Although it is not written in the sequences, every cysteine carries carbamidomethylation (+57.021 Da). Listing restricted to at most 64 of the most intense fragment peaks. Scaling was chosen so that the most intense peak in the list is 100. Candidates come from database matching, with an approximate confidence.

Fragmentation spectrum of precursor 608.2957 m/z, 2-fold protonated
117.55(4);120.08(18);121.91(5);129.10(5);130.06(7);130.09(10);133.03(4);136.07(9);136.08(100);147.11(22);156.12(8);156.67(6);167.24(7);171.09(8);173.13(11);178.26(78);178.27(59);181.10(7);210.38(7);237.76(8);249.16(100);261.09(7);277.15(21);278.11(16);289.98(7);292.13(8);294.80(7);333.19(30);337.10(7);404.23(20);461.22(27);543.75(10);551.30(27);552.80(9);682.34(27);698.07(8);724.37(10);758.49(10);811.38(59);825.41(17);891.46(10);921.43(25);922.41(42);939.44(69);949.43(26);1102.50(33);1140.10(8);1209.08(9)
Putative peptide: LYQEMFAWK
Estimated probability: 99%
Other contenders: none in contention
PTMs: none
Calculated mass: 1214.5794 Da
Error: -2.1 ppm
Bond coverage: 8 of 8
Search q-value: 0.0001
From protein: Cytoplasmic dynein 1 heavy chain 1 (DYNC1H1, A0A2I3M4W4)
Residues: 982-990
Observed mass: 1214.577 Da
Ion assignments: {"147.11": "y1", "333.19": "y2", "404.23": "y3", "551.30": "y4", "682.34": "y5", "811.38": "y6", "939.44": "y7", "1102.50": "y8", "277.15": "b2", "129.10": "y1-18", "130.09": "y1-17", "921.43": "y7-18", "922.41": "y7-17", "461.22": "y7-18^2+", "249.16": "a2", "261.09": "int EM", "292.13": "int YQ", "120.08": "F immonium", "136.08": "Y immonium"}

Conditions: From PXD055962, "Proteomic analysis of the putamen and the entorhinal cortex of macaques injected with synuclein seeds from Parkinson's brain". Recorded for this sample: organism: Papio (baboon). Protein digestion was performed with trypsin. Which instrument and fragmentation? Orbitrap Fusion Lumos and HCD.